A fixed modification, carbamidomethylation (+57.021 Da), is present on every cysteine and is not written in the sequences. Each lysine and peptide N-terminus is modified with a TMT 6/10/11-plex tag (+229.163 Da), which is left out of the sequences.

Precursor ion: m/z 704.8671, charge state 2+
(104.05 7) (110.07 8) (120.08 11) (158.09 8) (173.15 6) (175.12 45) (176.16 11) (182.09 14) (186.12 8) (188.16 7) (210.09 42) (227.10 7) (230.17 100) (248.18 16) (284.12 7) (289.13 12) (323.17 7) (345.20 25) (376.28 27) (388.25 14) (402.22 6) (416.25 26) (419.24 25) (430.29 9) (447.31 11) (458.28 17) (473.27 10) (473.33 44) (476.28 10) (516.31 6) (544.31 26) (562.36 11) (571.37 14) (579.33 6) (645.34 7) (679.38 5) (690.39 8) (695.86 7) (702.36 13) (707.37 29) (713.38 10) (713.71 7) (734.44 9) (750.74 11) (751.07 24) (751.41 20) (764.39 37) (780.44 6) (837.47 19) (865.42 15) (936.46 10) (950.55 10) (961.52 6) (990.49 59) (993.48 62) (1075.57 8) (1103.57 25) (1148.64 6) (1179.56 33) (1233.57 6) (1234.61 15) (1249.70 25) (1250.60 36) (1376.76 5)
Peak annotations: 104.05 immonium M, 158.09 y1-NH3, 175.12 y1, 227.10 int. PE, 230.17 intact tag, 284.12 int. GPE, 289.13 y2-NH3, 323.17 y5(2+), 388.25 a1, 402.22 y3-NH3, 416.25 b1, 419.24 y3, 473.27 b2, 516.31 a3, 544.31 b3, 645.34 y5, 695.86 precursor-H2O(2+), 702.36 y6, 707.37 b4, 764.39 b5, 865.42 y7, 936.46 y8, 990.49 b7, 993.48 y9, 1075.57 a8, 1103.57 b8, 1234.61 b9
Peptide call: WGAYGPELMR (0.99)
Modified residues: only the fixed ones | Elemental formula: C62[13C]4H98N15[15N]O16S | Error: +1.7 ppm | Explained intensity: 52% | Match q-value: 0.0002 | From protein: Proline--tRNA ligase (proS, Q99UK9) | Species: Staphylococcus aureus | Measured neutral mass: 1407.720 Da | Order not shown by the fragments: P6-E7

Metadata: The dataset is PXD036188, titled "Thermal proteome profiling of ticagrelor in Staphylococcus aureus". The sample under study is from Staphylococcus aureus. The sample: tmt mix: ticagrelor doses and temperatures (2D thermal proteome profiling). Digestion protease: trypsin. Acquisition was done on Q Exactive.